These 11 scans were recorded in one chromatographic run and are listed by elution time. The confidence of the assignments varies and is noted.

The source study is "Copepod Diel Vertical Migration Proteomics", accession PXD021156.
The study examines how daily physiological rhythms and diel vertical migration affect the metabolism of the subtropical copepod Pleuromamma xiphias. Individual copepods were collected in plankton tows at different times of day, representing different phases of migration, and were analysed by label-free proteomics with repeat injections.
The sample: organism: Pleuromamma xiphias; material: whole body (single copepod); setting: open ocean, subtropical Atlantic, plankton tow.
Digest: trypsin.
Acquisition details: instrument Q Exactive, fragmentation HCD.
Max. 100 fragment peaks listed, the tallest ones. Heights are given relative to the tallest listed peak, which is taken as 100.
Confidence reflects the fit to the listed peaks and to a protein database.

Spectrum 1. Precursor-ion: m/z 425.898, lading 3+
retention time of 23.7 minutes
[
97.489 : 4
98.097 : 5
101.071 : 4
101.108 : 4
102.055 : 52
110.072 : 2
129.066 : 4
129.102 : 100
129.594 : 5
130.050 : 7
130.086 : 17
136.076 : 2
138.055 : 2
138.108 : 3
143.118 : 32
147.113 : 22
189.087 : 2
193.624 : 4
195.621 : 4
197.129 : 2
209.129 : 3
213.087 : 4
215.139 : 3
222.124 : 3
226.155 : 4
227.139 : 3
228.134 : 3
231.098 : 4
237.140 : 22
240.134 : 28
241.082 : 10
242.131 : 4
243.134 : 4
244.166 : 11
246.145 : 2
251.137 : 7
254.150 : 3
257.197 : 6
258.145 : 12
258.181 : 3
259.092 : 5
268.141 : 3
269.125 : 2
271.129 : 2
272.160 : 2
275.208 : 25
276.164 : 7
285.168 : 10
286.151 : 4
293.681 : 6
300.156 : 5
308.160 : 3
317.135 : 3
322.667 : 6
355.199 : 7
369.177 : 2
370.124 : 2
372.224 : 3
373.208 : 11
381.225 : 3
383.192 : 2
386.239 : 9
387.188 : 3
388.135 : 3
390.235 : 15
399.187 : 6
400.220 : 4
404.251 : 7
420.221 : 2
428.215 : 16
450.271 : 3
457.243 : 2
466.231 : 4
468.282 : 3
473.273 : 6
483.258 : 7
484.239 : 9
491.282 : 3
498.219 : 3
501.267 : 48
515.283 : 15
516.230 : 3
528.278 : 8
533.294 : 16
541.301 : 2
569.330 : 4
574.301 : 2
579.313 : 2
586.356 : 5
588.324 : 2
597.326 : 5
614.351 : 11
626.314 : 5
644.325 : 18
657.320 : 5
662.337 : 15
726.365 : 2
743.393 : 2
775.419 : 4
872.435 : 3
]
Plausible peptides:
#1 TK[Methyl]EQLEEEKK, good
Peaks accounted for: imm Q (101.071), imm K (101.108), imm E (102.055), y1-H2O (129.102), y2-NH3++ (129.594), y1-NH3 (130.086), y2++ (138.108), y1 (147.113), y3-H2O++ (193.624), int LE-CO (215.139), b2-H2O (226.155), b2-NH3 (227.139), int EE-CO (231.098), int EE-H2O (241.082), b4-H2O++ (242.131), int LE (243.134), b2 (244.166), b4++ (251.137), int K[Methyl]E-H2O (254.150), y2-H2O (257.197), y4-H2O++ (258.145), y2-NH3 (258.181), int EE (259.092), int K[Methyl]E (272.160), y2 (275.208), y5-H2O++ (322.667), b3-H2O (355.199), int EEK-H2O (369.177), int EEE-H2O (370.124), b3 (373.208), y3-H2O (386.239), int EEK (387.188), int EEE (388.135), int K[Methyl]EQ (400.220), y3 (404.251), parent-NH3+++ (420.221), a4 (473.273), b4-H2O (483.258), b4-NH3 (484.239), b4 (501.267), y4-H2O (515.283), int EEEK (516.230), y4 (533.294), a5 (586.356), b5-NH3 (597.326), b5 (614.351), y5-H2O (644.325), y5 (662.337), b6-NH3 (726.365), b6 (743.393), y6 (775.419), b7 (872.435)

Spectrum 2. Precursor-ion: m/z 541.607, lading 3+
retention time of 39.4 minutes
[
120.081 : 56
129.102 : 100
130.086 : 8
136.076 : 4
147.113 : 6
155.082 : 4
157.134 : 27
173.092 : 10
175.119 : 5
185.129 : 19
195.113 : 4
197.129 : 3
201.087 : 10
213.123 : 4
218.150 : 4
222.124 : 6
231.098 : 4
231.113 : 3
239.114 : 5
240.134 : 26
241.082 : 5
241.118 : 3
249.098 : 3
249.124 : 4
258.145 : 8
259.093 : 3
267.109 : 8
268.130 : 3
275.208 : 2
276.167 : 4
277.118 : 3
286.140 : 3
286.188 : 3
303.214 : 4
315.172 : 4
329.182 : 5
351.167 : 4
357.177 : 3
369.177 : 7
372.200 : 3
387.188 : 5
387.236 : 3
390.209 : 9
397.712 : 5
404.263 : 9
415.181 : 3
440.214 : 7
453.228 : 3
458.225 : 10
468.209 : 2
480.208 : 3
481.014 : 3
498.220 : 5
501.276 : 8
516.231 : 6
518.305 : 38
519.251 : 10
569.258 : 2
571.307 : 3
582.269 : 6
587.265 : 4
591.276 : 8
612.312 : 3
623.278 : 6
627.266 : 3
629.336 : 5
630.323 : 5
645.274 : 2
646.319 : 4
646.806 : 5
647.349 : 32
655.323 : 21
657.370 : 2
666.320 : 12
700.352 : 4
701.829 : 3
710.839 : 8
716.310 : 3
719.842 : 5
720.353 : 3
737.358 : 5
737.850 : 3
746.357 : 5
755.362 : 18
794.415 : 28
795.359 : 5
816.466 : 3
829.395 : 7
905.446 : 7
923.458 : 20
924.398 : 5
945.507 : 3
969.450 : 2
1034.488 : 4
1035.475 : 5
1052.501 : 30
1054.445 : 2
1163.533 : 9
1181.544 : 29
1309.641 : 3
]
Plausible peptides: no confident match

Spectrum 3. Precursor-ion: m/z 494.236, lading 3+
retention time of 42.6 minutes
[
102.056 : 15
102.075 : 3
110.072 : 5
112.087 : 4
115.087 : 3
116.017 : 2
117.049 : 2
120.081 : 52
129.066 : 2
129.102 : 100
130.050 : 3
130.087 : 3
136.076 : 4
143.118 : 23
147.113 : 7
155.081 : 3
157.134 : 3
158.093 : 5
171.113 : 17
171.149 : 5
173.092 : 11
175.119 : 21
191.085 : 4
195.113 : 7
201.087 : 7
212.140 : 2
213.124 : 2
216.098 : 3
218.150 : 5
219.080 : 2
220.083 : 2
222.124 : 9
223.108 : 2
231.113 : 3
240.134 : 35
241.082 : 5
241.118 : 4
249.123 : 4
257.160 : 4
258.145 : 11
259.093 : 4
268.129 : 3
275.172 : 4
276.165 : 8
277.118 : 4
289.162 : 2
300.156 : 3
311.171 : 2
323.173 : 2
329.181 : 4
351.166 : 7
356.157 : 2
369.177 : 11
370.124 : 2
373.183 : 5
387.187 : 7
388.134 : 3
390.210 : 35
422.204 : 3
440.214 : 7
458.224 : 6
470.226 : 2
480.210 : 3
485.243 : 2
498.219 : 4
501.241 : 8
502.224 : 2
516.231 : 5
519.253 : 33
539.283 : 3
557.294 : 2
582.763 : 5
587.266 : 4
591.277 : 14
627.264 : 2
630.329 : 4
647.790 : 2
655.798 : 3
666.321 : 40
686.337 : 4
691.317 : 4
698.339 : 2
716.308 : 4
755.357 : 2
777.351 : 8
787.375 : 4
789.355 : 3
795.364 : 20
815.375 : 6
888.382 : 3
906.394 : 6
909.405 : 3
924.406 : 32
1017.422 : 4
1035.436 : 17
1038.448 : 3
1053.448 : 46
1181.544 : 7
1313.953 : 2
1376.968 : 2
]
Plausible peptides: unassigned

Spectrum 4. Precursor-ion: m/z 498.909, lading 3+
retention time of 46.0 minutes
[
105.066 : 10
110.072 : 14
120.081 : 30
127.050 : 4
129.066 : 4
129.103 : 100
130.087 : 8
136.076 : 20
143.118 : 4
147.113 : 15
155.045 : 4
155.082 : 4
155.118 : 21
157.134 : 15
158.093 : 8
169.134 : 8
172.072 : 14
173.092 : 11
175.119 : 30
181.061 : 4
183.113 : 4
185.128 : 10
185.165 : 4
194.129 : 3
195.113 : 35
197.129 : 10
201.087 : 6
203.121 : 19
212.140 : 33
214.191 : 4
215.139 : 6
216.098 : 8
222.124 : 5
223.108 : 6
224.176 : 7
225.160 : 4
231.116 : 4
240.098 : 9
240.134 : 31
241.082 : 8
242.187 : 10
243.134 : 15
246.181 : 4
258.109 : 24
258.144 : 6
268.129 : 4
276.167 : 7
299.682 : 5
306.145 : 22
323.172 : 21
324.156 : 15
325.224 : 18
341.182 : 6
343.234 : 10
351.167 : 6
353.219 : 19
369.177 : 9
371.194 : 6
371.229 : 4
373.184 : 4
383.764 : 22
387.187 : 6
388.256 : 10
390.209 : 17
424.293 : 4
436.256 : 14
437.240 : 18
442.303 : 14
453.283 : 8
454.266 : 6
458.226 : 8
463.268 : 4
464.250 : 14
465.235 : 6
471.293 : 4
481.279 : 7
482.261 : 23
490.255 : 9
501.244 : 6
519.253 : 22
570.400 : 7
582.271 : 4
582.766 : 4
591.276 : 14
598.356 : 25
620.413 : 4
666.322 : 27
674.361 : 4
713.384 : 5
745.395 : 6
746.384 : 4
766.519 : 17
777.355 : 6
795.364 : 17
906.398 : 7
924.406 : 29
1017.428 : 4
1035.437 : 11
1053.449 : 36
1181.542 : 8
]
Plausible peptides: no confident match

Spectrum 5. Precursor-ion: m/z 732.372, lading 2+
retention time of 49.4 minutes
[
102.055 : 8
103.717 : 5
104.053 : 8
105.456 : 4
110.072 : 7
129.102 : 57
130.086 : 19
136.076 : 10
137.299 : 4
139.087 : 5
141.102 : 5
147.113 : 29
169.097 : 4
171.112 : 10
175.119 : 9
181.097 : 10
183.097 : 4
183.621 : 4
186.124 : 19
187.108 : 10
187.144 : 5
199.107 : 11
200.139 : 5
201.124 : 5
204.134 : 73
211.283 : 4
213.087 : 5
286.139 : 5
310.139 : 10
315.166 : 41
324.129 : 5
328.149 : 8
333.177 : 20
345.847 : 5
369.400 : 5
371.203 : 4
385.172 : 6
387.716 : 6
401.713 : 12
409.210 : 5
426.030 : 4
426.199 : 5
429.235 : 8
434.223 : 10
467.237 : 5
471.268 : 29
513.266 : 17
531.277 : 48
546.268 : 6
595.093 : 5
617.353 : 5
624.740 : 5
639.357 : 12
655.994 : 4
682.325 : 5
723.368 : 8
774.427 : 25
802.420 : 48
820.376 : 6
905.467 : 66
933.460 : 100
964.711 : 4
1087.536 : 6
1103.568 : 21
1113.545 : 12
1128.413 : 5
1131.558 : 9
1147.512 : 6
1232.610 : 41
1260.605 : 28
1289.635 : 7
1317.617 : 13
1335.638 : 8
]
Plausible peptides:
#1 ISNRP[Oxidation]AFMPSE[Methyl]GK, speculative
#2 ISNRPAFM[Oxidation]PSE[Methyl]GK, speculative
Peaks accounted for, taking the likeliest candidate: imm M (104.053), y1-H2O (129.102), y1-NH3 (130.086), y1 (147.113), y2-H2O (186.124), y2-NH3 (187.108), b2 (201.124), y2 (204.134), int PSE[Methyl]-H2O (310.139), b3 (315.166), int PSE[Methyl] (328.149), int PSE[Methyl]G (385.172), b7++ (401.713), y4 (434.223), b8++ (467.237), b4 (471.268), y5-H2O (513.266), y5 (531.277), parent-H2O++ (723.368), a7 (774.427), b7 (802.420), a8 (905.467), b8 (933.460), y10-H2O (1131.558), a11 (1232.610), b11 (1260.605), a12 (1289.635), b12 (1317.617)

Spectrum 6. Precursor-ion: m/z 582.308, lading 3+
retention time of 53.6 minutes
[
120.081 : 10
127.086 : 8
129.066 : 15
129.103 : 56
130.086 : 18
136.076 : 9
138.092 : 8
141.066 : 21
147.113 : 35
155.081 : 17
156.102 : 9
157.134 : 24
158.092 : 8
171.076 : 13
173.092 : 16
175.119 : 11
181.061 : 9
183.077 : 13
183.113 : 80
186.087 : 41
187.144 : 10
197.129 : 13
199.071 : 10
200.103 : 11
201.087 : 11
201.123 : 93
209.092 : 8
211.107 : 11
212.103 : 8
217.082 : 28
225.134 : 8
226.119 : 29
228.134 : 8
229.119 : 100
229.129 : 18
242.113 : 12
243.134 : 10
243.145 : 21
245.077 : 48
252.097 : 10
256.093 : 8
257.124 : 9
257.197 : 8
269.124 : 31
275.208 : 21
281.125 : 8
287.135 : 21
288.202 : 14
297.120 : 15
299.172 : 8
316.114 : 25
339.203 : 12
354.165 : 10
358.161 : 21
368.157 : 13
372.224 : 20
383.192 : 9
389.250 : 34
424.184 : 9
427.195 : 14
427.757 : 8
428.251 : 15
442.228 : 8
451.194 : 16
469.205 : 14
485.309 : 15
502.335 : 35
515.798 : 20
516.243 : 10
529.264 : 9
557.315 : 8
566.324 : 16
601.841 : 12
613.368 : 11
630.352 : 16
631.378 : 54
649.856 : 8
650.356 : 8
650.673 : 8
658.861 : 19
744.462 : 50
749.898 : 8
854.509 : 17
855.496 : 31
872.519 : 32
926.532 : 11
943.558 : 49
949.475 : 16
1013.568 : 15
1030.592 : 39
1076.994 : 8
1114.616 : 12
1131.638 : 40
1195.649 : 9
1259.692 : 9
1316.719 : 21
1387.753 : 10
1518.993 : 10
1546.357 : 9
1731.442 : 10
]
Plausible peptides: not identified

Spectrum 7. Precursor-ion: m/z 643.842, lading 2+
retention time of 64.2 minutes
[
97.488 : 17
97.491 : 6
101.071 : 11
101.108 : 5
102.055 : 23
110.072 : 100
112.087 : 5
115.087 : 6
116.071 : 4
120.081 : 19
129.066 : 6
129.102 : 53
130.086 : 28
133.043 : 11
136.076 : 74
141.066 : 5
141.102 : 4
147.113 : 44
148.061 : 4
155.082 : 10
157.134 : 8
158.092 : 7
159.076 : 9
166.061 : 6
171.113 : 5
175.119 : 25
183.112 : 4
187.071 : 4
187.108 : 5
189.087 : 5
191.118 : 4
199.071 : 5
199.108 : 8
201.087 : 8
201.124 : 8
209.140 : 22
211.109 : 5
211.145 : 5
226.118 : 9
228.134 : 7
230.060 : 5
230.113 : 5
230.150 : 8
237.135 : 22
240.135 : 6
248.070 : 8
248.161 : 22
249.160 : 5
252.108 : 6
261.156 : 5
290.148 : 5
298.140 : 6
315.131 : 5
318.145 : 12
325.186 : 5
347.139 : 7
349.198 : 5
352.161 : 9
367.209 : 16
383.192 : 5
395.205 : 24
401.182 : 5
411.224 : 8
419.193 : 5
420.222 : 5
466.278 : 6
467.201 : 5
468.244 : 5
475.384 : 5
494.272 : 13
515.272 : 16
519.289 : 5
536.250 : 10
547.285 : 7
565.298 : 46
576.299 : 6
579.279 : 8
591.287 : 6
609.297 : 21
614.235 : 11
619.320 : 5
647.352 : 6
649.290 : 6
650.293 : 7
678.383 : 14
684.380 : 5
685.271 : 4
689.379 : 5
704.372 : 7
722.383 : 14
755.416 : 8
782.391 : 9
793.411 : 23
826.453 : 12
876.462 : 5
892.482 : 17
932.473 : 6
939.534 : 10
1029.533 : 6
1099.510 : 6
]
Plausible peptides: unidentified

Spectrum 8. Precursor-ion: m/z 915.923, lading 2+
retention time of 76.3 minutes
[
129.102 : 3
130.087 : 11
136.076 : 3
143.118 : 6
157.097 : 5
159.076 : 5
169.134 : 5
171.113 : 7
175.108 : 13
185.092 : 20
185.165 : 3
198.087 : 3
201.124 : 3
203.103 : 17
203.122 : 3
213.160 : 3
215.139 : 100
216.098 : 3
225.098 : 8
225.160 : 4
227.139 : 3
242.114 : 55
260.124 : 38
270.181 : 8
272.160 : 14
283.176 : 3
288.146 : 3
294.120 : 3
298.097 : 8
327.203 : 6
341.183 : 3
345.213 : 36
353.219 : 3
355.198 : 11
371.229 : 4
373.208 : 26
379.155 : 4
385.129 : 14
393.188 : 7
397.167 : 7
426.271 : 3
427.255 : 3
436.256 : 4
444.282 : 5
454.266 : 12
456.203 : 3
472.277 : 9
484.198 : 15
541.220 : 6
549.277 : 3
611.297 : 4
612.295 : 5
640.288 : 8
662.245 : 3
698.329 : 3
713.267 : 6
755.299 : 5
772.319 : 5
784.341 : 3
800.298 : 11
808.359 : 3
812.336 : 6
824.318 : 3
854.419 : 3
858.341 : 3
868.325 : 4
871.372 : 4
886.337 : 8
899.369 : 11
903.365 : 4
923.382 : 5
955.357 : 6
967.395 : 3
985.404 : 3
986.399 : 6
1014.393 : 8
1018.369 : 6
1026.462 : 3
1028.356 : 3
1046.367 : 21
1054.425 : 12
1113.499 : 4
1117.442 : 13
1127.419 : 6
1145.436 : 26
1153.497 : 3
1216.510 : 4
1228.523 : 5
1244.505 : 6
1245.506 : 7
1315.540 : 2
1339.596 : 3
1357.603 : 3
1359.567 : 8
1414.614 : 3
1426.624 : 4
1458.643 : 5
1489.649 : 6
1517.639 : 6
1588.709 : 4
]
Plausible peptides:
#1 TTGLVC[Carbamidomethyl]DSGDGVSHMVPV, good
Peaks accounted for: a2 (175.108), b2-H2O (185.092), b2 (203.103), y2 (215.139), b3-H2O (242.114), b3 (260.124), int GLV (270.181), int TGL (272.160), a4 (345.213), b4-H2O (355.198), int TGLV (371.229), b4 (373.208), a5 (444.282), b5-H2O (454.266), b5 (472.277), y13 (1359.567), y14 (1458.643), a15 (1489.649), b15 (1517.639)

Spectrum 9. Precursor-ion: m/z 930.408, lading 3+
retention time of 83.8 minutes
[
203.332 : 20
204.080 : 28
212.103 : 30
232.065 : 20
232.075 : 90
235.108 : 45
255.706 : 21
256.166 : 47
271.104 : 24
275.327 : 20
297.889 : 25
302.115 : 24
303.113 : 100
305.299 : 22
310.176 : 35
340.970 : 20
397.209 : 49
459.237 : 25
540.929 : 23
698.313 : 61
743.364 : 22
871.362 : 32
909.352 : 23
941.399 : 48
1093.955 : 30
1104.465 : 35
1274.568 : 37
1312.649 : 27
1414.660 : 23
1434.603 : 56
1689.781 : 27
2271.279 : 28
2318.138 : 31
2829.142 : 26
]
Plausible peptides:
#1 AIAC[Carbamidomethyl]AVQFDNQHC[Carbamidomethyl]GIYAGDWDSYK, good
Peaks accounted for: b3 (256.166), int AC[Carbamidomethyl]A (303.113), y2 (310.176), y3 (397.209), y5 (698.313), y8 (941.399), y18-NH3++ (1093.955), y9 (1104.465), y11 (1274.568), y12 (1434.603)

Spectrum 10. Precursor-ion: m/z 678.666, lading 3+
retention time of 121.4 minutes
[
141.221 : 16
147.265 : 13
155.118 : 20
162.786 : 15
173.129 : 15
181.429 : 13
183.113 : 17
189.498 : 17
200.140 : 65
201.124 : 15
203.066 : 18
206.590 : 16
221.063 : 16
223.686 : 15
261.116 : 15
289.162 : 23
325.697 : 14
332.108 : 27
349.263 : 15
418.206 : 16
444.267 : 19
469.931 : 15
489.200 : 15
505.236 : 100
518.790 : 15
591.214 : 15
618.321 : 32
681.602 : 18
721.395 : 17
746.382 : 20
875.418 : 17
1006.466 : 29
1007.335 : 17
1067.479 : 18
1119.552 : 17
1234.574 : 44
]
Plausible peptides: no confident match

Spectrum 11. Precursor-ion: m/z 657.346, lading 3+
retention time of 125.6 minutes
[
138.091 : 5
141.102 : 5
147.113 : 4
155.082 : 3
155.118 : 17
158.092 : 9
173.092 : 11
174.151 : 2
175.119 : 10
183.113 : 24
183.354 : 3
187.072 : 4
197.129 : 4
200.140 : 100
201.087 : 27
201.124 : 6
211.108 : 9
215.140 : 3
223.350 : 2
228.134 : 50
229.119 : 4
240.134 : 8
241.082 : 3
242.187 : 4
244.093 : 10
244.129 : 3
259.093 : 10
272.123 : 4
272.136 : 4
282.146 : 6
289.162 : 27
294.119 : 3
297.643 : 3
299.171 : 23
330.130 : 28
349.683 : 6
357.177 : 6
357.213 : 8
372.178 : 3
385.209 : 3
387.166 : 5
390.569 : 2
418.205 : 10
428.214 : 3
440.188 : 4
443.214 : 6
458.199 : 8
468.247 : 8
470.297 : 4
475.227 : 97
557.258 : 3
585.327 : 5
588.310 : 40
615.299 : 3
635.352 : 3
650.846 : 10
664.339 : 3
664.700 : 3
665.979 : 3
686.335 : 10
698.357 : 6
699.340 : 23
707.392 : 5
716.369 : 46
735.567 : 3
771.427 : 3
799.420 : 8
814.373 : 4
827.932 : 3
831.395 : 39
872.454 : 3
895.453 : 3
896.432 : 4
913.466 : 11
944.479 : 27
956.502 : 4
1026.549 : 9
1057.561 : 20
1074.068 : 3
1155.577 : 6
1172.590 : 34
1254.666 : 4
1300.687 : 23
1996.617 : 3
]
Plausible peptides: no reliable match